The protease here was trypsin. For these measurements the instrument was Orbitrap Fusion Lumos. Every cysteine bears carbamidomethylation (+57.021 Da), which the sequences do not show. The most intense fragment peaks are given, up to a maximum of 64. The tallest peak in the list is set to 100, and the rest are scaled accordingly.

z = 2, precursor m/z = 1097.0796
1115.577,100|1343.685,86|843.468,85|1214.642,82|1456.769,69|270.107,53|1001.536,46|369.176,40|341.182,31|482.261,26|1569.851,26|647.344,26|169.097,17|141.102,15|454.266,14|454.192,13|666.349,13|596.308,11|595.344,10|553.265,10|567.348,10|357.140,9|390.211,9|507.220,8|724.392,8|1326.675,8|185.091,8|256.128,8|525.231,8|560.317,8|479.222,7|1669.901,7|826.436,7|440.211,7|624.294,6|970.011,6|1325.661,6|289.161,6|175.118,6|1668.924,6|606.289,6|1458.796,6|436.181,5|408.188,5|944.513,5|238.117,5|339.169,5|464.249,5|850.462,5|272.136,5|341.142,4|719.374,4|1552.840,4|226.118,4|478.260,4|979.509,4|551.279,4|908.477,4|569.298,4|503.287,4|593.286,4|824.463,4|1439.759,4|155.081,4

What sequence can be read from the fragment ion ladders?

The neutral mass of the precursor (m/z 1097.0796, 2+) is 2192.145 Da.

From the C-terminus, the y series, with water plus one proton (19.018) as its origin:
y1 175.118: +156.100 = R
y2 289.161: +114.043 = N
y3 390.211: +101.050 = T
y4 503.287: +113.076 = L/I
y5 560.317: +57.030 = G
y6 647.344: +87.027 = S
y8 843.468: +196.124 = possibly P + V
y9 944.513: +101.045 = T
y10 1001.536: +57.023 = G
y11 1115.577: +114.041 = N
y12 1214.642: +99.065 = V
y13 1343.685: +129.043 = E
y14 1456.769: +113.084 = L/I
y15 1569.851: +113.082 = L/I
y16 1668.924: +99.073 = V
Difference between MH+ and the last y ion: 524.23 = an unresolved gap

b fragments, read from the N-terminus, starting with one proton (1.007):
b2 169.097: +168.090 = possibly A + P
b3 256.128: +87.031 = S
b 525.231: +269.103 = an unresolved gap
b 624.294: +99.063 = V
b 850.462: +226.168 = maybe L/I + L/I
b 979.509: +129.047 = E

Result: [gap 168.090]S[gap 269.103]VLLEVNGT[gap 196.124]SGLTNR, incomplete where a mass is shown. L is written for L/I.

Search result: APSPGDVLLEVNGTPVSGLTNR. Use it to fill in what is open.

Gap 168.090 -> AP (168.090)
Gap 269.103 -> PGD (269.101)
Gap 196.124 -> PV (196.121)
The peptide's calculated mass is 2192.144 Da.

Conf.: 99%
Matched peaks: y11 at 1115.58 | y13 at 1343.69 | y8 at 843.47 | y12 at 1214.64 | y14 at 1456.77 | int(PGD) at 270.11 | y10 at 1001.54 | int(PGDV) at 369.18 | int(PVSG) at 341.18 | int(PGDVL) at 482.26 | y15 at 1569.85 | y6 at 647.34 | b2 at 169.10 | a2 at 141.10 | int(PVSGL) at 454.27 | int(PSPGD) at 454.19 | int(PGDVLL) at 595.34 | int(SPGD) at 357.14 | y3 at 390.21 | b6-H2O at 507.22 | y13-NH3 at 1326.68 | int(PS) at 185.09 | b3 at 256.13 | b6 at 525.23 | y5 at 560.32 | y8-NH3 at 826.44 | b7 at 624.29 | y2 at 289.16 | y1 at 175.12 | y16 at 1668.92 | b7-H2O at 606.29 | y9 at 944.51 | b3-H2O at 238.12 | b9 at 850.46 | y2-NH3 at 272.14 | b8-H2O at 719.37 | y15-NH3 at 1552.84 | b10 at 979.51 | y4 at 503.29 | y14-NH3 at 1439.76 | int(PG) at 155.08